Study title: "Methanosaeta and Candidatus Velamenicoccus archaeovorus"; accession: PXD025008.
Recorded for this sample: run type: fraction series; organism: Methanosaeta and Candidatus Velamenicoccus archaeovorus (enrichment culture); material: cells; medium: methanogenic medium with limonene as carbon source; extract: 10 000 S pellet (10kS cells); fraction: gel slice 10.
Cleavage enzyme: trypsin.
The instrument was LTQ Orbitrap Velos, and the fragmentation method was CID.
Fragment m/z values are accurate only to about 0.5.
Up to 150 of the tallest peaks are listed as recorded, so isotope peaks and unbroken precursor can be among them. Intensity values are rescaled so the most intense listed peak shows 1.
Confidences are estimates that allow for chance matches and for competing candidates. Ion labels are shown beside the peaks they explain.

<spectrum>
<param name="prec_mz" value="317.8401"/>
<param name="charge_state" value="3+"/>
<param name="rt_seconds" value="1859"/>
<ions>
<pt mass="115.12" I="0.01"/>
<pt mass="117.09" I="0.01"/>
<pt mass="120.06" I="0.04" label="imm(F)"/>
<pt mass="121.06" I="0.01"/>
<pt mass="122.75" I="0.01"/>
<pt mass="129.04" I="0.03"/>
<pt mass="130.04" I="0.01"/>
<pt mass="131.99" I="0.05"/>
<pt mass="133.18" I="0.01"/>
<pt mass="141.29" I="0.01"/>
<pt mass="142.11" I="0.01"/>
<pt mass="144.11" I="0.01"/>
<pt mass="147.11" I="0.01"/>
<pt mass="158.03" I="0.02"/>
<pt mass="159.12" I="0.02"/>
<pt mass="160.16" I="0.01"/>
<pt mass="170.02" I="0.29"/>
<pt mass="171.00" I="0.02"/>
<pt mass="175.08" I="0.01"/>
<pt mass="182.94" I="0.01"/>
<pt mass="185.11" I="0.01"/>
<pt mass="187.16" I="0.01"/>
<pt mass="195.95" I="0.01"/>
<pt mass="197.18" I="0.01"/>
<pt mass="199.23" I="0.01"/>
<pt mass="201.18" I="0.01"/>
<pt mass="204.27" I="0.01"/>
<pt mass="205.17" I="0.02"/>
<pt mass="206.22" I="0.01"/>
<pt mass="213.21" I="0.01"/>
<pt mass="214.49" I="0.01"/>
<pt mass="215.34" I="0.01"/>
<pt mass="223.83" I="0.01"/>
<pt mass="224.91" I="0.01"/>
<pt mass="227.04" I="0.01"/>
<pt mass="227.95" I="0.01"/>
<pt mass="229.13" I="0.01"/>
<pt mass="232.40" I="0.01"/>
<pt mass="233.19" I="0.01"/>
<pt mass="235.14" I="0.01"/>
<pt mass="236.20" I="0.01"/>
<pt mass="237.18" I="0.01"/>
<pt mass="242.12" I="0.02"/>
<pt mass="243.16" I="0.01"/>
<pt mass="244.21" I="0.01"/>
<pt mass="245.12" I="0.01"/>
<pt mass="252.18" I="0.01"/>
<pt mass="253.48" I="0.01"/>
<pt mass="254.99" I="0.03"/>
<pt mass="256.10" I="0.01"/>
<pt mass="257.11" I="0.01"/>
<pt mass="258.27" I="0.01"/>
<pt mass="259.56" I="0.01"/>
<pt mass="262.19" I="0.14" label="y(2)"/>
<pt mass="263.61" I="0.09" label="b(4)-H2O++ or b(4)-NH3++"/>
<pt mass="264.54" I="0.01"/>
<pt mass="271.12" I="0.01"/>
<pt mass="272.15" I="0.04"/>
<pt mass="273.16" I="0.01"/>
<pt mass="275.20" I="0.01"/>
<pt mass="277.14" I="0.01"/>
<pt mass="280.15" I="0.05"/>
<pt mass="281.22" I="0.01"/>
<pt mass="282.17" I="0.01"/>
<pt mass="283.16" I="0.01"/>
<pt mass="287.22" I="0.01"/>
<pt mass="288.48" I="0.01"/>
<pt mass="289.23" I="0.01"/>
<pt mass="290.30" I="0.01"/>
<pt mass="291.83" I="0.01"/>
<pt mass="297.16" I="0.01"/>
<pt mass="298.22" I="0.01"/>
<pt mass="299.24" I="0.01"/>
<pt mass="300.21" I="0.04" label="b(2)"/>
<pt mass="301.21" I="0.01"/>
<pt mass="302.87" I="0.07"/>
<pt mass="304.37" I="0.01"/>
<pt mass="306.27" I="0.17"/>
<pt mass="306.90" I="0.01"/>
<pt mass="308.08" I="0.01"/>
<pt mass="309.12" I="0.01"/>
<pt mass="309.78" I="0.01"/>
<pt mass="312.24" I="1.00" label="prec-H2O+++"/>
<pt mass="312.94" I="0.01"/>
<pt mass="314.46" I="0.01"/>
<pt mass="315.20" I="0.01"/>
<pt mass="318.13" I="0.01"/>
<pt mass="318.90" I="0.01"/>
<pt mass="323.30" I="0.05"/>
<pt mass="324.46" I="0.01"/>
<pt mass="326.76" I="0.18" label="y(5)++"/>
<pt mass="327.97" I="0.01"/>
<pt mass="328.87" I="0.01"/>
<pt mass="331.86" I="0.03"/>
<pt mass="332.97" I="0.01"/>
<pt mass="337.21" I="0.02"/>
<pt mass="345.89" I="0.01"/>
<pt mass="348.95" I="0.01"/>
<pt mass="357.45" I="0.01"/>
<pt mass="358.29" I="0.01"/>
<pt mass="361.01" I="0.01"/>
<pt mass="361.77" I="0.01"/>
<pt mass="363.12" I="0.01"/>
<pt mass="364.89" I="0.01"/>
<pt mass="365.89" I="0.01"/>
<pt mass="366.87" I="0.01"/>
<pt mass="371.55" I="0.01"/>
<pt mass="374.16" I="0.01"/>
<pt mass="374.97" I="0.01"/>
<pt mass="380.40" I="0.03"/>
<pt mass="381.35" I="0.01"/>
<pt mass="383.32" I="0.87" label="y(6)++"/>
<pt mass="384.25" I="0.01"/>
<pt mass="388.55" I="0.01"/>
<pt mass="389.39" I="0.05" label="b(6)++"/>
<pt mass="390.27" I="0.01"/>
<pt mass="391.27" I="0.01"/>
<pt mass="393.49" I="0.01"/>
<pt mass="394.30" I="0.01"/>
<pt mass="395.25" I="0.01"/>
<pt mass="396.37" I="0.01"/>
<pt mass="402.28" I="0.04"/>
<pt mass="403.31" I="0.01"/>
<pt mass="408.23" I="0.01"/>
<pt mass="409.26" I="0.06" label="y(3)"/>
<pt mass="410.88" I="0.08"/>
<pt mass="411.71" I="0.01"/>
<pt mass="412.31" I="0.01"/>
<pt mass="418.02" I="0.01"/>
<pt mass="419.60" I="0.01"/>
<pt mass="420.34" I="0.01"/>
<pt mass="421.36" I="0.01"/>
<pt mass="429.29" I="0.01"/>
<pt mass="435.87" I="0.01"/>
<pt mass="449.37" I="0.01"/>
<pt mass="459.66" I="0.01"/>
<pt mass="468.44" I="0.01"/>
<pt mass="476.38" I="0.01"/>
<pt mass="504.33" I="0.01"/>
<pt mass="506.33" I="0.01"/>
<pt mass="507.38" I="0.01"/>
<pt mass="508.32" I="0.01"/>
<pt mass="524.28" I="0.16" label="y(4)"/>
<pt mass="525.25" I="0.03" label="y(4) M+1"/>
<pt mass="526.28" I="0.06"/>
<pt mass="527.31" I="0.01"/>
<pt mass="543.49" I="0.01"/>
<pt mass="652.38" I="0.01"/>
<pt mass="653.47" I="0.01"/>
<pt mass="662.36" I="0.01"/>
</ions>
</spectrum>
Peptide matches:
1. WIKDFSR [firm, 99%]
Mods: none
Formula: C45H66N12O11
Calculated mass: 950.4974 Da
Error: +1.1 ppm
Measured neutral mass: 950.498 Da
Residues whose order the peaks leave open: none